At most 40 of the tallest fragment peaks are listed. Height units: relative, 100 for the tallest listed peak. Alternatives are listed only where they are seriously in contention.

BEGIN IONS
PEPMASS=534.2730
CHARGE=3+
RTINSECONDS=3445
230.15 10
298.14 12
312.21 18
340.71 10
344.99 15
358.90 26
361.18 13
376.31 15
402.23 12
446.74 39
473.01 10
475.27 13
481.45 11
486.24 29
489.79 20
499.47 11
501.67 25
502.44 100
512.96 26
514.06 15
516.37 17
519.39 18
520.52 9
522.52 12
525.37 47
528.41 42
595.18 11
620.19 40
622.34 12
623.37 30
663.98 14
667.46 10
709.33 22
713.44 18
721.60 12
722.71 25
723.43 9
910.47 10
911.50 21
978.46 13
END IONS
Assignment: (+229.16)-NAAHGPDSFASAAR - very strong, 99%
Modifications: a TMT 6/10/11-plex tag on the N-terminus; Molecular formula: C65[13C]4H106N21[15N]O22; Error: +0.9 ppm; Matched intensity: 28%; Bond coverage: 6 of 13; Order not shown by the fragments: N1-A3, P6-D7, A10-R14
Peak annotations: 340.71 (b5^2) | 446.74 (b7^2) | 475.27 (y5) | 486.24 (b3) | 489.79 (y10^2) | 528.41 (prec-H2O^3) | 622.34 (y6) | 623.37 (b4) | 709.33 (y7) | 978.46 (y10)

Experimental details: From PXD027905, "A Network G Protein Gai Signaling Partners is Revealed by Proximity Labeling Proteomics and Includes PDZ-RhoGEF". Taxonomy: Homo sapiens. Proteolysis was carried out with trypsin. Recorded with CID fragmentation (instrument: Orbitrap Fusion). Fragment m/z values are accurate only to about 0.5.